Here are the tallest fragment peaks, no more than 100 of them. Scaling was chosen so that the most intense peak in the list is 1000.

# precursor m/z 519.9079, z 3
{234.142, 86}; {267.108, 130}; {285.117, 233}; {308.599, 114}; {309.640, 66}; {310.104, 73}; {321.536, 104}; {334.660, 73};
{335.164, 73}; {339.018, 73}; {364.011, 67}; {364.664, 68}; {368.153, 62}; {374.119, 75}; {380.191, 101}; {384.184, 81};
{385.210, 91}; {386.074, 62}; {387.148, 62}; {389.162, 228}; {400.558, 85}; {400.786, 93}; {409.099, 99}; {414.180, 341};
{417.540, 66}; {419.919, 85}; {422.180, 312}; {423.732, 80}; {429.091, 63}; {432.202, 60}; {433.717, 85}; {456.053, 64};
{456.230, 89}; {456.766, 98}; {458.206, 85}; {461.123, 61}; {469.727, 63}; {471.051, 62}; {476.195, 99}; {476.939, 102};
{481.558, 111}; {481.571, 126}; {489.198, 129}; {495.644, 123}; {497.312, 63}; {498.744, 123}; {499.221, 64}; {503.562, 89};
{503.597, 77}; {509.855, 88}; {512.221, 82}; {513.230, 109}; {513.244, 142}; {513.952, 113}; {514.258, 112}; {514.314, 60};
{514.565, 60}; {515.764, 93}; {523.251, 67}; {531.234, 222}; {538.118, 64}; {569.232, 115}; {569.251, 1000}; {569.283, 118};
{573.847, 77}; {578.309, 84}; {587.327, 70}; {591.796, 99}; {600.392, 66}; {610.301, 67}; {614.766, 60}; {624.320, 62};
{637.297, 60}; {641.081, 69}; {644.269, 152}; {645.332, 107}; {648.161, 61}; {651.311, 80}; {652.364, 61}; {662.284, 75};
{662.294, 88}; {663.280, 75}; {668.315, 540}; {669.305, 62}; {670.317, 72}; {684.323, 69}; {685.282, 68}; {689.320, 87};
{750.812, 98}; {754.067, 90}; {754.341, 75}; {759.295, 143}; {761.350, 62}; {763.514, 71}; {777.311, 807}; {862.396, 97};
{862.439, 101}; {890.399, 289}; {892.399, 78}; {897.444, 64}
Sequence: DGTKEMDIVFHEH, probability 99%
PTMs: none; Formula: C67H100N18O23S; Intensity explained: 44%; Bond coverage: 7 of 12; Source protein: Serine protease inhibitor A3K (Serpina3k, P07759); Position in protein: 24-36; Species: Mus musculus; Neutral mass: 1556.702 Da; Stretches of unproven order: D1-E5, E12-H13
Ions assigned:
- 285.12: y2
- 422.18: y3
- 569.25: y4
- 668.32: y5
- 334.66: y5++
- 531.23: b5
- 662.28: b6
- 777.31: b7
- 389.16: b7++
- 890.40: b8
- 637.30: b11++
- 267.11: y2-H2O
- 684.32: y11-H2O++
- 384.18: b4-H2O
- 513.23: b5-H2O
- 644.27: b6-H2O
- 759.30: b7-H2O
- 862.40: a8
- 414.18: int(FHE)
- 513.24: int(VFHE)

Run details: The sample under study is from Mus musculus. Experimental condition: material: plasma; extract: endogenous peptide extract. Which protease was used? None; the peptides were measured undigested. The instrument was timsTOF HT.